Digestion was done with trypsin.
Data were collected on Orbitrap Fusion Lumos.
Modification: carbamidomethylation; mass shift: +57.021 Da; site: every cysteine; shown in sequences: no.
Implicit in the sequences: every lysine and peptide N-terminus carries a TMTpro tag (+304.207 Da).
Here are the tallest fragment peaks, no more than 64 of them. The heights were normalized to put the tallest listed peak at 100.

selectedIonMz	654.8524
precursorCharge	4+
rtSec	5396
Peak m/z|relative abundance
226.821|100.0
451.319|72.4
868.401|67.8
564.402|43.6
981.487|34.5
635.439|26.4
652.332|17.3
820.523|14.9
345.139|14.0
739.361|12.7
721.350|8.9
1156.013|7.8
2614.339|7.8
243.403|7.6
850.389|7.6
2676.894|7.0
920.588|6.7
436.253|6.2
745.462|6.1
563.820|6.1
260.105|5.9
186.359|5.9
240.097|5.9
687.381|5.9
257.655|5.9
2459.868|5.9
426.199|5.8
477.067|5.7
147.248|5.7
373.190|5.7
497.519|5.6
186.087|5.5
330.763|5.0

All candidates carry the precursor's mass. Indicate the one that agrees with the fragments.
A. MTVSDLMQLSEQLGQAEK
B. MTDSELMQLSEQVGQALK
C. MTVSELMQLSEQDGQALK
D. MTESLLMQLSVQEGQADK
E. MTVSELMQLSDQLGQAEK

Answer B: MTDSELMQLSEQVGQALK. A count of matched b and y ions gives 2 for A, 9 for B, 5 for C, 2 for D and 2 for E.

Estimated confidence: firm, 99%
Fragment matches: 186.087: GQ internal, 260.105: MQ internal, 345.139: SEQ internal, 373.190: LMQ internal, 436.253: b1, 451.319: y1, 564.402: y2, 635.439: y3, 652.332: b3, 721.350: b4-H2O, 739.361: b4, 820.523: y5, 850.389: b5-H2O, 868.401: b5, 981.487: b6